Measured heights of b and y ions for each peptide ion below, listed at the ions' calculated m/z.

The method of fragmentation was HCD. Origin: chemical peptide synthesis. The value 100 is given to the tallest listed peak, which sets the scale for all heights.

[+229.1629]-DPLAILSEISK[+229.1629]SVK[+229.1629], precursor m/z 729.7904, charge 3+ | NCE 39
345.197  100% "b(1)"; 376.276  23% "y(1)"; 442.250  3% "b(2)"; 460.321  5% "y(4)^2";
475.344  8% "y(2)"; 503.837  13% "y(5)^2"; 555.334  10% "b(3)"; 560.379  18% "y(6)^2";
562.376  15% "y(3)"; 624.900  5% "y(7)^2"; 626.371  23% "b(4)"; 668.416  15% "y(8)^2";
724.958  18% "y(9)^2"; 739.455  21% "b(5)"; 781.500  10% "y(10)^2"; 813.498  5% "b(11)^2";
817.019  10% "y(11)^2"; 852.539  8% "b(6)"; 857.014  5% "b(12)^2"; 873.561  3% "y(12)^2";
906.548  5% "b(13)^2"; 919.634  3% "y(4)"; 922.087  44% "y(13)^2"; 1006.666  10% "y(5)";
1068.614  5% "b(8)"; 1119.750  3% "y(6)"; 1335.825  5% "y(8)"

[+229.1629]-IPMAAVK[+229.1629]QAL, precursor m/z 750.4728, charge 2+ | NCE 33
343.254  100% "b(1)"; 440.307  1% "b(2)"; 571.348  3% "b(3)"; 579.349  10% "y(9)^2";
585.378  6% "b(7)^2"; 642.385  2% "b(4)"; 649.407  9% "b(8)^2"; 684.926  14% "b(9)^2";
688.456  9% "y(4)"; 713.422  4% "b(5)"; 787.524  4% "y(5)"; 812.490  3% "b(6)";
858.561  5% "y(6)"; 929.598  5% "y(7)"; 1060.639  2% "y(8)"; 1157.691  80% "y(9)"

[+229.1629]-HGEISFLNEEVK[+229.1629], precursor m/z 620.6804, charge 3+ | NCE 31
333.692  15% "b(4)^2"; 367.229  4% "b(1)"; 376.276  100% "y(1)"; 377.208  28% "b(5)^2";
450.742  19% "b(6)^2"; 475.344  71% "y(2)"; 507.285  14% "b(7)^2"; 553.293  22% "b(3)";
554.316  3% "y(7)^2"; 564.306  13% "b(8)^2"; 604.387  55% "y(3)"; 628.827  34% "b(9)^2";
666.377  21% "b(4)"; 693.349  5% "b(10)^2"; 733.429  26% "y(4)"; 753.409  40% "b(5)";
847.472  52% "y(5)"; 900.478  52% "b(6)"; 1013.562  22% "b(7)"

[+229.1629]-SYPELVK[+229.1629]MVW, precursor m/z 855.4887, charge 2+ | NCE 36
317.202  80% "b(1)"; 480.266  87% "b(2)"; 638.389  98% "b(7)^2"; 703.910  100% "b(8)^2";
706.361  54% "b(4)"; 753.444  79% "b(9)^2"; 792.464  52% "y(4)"; 819.445  48% "b(5)";
891.532  27% "y(5)"; 918.513  49% "b(6)"; 1004.616  22% "y(6)"; 1133.659  13% "y(7)";
1230.712  94% "y(8)"; 1393.775  20% "y(9)"

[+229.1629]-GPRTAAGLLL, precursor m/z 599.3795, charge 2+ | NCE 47
132.102  21% "y(1)"; 245.186  24% "y(2)"; 287.192  22% "b(1)"; 356.719  9% "b(5)^2";
384.244  6% "b(2)"; 392.237  19% "b(6)^2"; 420.748  100% "b(7)^2"; 477.290  24% "b(8)^2";
533.832  3% "b(9)^2"; 540.346  5% "b(3)"; 641.393  3% "b(4)"; 712.430  5% "b(5)";
783.467  8% "b(6)"; 840.489  57% "b(7)"; 911.567  5% "y(9)"; 953.573  12% "b(8)"

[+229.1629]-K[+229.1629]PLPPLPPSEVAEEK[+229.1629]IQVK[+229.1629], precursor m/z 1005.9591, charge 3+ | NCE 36
376.276  43% "y(1)"; 399.286  24% "b(3)^2"; 447.812  15% "b(4)^2"; 475.344  11% "y(2)";
537.376  12% "y(5)^2"; 552.881  36% "b(6)^2"; 587.428  100% "b(1)"; 601.897  10% "y(6)^2";
603.403  15% "y(3)"; 666.419  6% "y(7)^2"; 684.481  8% "b(2)"; 701.937  8% "y(8)^2";
716.487  8% "y(4)"; 751.471  7% "y(9)^2"; 757.971  5% "b(10)^2"; 797.565  51% "b(3)";
815.993  4% "y(10)^2"; 908.035  12% "y(12)^2"; 956.561  96% "y(13)^2"; 1073.745  6% "y(5)";
1104.755  41% "b(6)"; 1110.156  76% "y(16)^2"; 1150.695  7% "b(15)^2"; 1202.787  12% "y(6)";
1215.225  12% "y(18)^2"; 1271.267  4% "b(17)^2"; 1331.830  5% "y(7)"; 1402.867  10% "y(8)";
1815.063  5% "y(12)"; 1912.116  5% "y(13)"

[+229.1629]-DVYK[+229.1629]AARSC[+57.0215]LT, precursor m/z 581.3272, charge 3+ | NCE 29
120.066  23% "y(1)"; 233.150  8% "y(2)"; 345.197  52% "b(1)"; 444.266  17% "b(2)";
482.797  48% "b(4)^2"; 518.316  48% "b(5)^2"; 553.834  35% "b(6)^2"; 568.326  10% "y(8)^2";
607.329  6% "b(3)"; 631.885  6% "b(7)^2"; 649.858  29% "y(9)^2"; 675.401  8% "b(8)^2";
699.392  100% "y(10)^2"; 707.350  6% "y(6)"; 755.416  10% "b(9)^2"; 778.388  10% "y(7)"

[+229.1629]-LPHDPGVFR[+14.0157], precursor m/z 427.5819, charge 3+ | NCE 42
189.135  15% "y(1)"; 289.187  6% "b(3)^2"; 295.176  2% "y(5)^2"; 336.203  4% "y(2)";
343.254  100% "b(1)"; 346.700  5% "b(4)^2"; 435.271  2% "y(3)"; 440.307  18% "b(2)";
492.293  11% "y(4)"; 589.346  14% "y(5)"

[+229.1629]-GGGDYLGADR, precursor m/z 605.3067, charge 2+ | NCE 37
175.119  94% "y(1)"; 287.192  7% "b(1)"; 290.146  4% "y(2)"; 344.213  4% "b(2)";
361.183  3% "y(3)"; 401.235  3% "b(3)"; 418.204  8% "y(4)"; 516.262  100% "b(4)";
531.289  7% "y(5)"; 679.325  61% "b(5)"; 694.352  77% "y(6)"; 792.409  23% "b(6)";
809.379  2% "y(7)"; 849.430  26% "b(7)"; 866.400  3% "y(8)"; 920.468  11% "b(8)";
923.422  8% "y(9)"; 1035.495  41% "b(9)"

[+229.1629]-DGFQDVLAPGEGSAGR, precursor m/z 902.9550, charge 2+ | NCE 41
175.119  18% "y(1)"; 232.140  4% "y(2)"; 303.178  5% "y(3)"; 345.197  34% "b(1)";
390.210  4% "y(4)"; 402.219  17% "b(2)"; 447.231  34% "y(5)"; 549.287  17% "b(3)";
576.274  3% "y(6)"; 633.295  5% "y(7)"; 677.346  15% "b(4)"; 730.348  38% "y(8)";
792.373  100% "b(5)"; 801.385  18% "y(9)"; 891.441  36% "b(6)"; 914.469  17% "y(10)";
1004.525  23% "b(7)"; 1013.537  42% "y(11)"; 1075.562  13% "b(8)"; 1128.564  9% "y(12)";
1256.623  5% "y(13)"; 1403.691  2% "y(14)"; 1460.713  18% "y(15)"

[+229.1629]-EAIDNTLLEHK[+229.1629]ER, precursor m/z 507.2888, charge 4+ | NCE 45
175.119  75% "y(1)"; 266.831  3% "y(4)^3"; 304.162  4% "y(2)"; 331.213  21% "y(3)^2";
347.540  1% "y(6)^3"; 359.213  61% "b(1)"; 399.743  27% "y(4)^2"; 430.250  100% "b(2)";
464.264  18% "y(5)^2"; 520.806  38% "y(6)^2"; 543.334  28% "b(3)"; 577.348  18% "y(7)^2";
627.872  4% "y(8)^2"; 658.361  52% "b(4)"; 661.419  2% "y(3)"; 684.893  2% "y(9)^2";
772.404  22% "b(5)"; 798.478  17% "y(4)"; 873.452  4% "b(6)"; 927.521  4% "y(5)";
1040.605  3% "y(6)"; 1099.620  2% "b(8)"

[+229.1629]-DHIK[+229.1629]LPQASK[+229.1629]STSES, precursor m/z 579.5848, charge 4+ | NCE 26
106.050  14% "y(1)"; 235.092  11% "y(2)"; 318.204  18% "b(4)^3"; 322.124  13% "y(3)";
355.899  47% "b(5)^3"; 423.172  7% "y(4)"; 430.936  91% "b(7)^3"; 454.615  49% "b(8)^3";
476.803  11% "b(4)^2"; 477.751  6% "y(7)^2"; 483.626  13% "b(9)^3"; 510.204  11% "y(5)";
533.345  74% "b(5)^2"; 602.712  100% "b(10)^3"; 625.825  25% "y(10)^2"; 631.722  55% "b(11)^3";
645.900  18% "b(7)^2"; 665.405  87% "b(12)^3"; 681.419  14% "b(8)^2"; 694.416  71% "b(13)^3";
737.430  55% "b(14)^3"; 867.462  7% "y(6)"; 954.494  12% "y(7)"; 1025.531  15% "y(8)"

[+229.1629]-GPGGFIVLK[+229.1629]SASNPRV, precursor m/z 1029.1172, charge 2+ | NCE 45
274.187  6% "y(2)"; 287.192  100% "b(1)"; 371.240  59% "y(3)"; 384.244  8% "b(2)";
441.266  23% "b(3)"; 485.283  12% "y(4)"; 498.287  48% "b(4)"; 572.315  18% "y(5)";
643.352  11% "y(6)"; 645.356  93% "b(5)"; 664.429  7% "b(9)^2"; 707.945  4% "b(10)^2";
758.440  66% "b(6)"; 857.508  45% "b(7)"; 970.592  25% "b(8)"; 1087.642  7% "y(8)";
1200.726  19% "y(9)"; 1299.795  10% "y(10)"

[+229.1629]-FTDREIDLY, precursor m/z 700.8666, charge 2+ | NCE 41
182.081  12% "y(1)"; 295.165  3% "y(2)"; 375.211  20% "b(4)^2"; 377.239  18% "b(1)";
439.732  19% "b(5)^2"; 478.286  15% "b(2)"; 496.274  7% "b(6)^2"; 553.788  100% "b(7)^2";
593.313  52% "b(3)"; 610.330  15% "b(8)^2"; 749.414  1% "b(4)"; 808.420  25% "y(6)";
878.457  6% "b(5)"; 923.447  4% "y(7)"; 991.541  2% "b(6)"; 1024.495  6% "y(8)";
1106.568  4% "b(7)"